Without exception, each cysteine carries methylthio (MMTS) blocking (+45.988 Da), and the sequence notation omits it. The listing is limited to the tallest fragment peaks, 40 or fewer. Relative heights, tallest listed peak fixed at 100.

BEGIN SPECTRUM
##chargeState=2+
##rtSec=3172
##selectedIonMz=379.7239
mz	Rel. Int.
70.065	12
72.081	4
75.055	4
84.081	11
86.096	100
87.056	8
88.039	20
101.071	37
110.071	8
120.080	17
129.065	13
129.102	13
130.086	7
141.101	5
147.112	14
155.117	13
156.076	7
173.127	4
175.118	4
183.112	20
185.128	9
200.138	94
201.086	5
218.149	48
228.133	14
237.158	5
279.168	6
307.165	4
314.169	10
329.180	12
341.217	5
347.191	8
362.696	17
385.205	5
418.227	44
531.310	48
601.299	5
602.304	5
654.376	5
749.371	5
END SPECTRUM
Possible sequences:
1. QVIAEAK (confidence 40%)
2. NLLAEAK (confidence 35%)
Measured neutral mass: 757.433 Da
Peak labels (first sequence):
mz,ion
72.081,imm V
84.081,imm K-17
86.096,imm L/I
101.071,a1
129.102,y1-18
130.086,y1-17
147.112,y1
185.128,internal IA
200.138,a2
201.086,internal AE
218.149,y2
228.133,b2
314.169,internal IAE
329.180,y3-18
341.217,b3
347.191,y3
385.205,internal IAEA
418.227,y4
531.310,y5

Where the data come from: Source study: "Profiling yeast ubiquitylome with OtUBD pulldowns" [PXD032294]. This sample is of Saccharomyces cerevisiae origin. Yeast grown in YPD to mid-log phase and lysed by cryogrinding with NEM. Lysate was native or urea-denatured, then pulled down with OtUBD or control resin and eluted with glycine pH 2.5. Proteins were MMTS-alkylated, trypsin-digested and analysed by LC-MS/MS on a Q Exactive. Sample conditions: material: whole cell lysate, affinity pulldown eluate; medium: YPD; time: mid-exponential phase. Protein digestion was performed with trypsin. MS used: Q Exactive.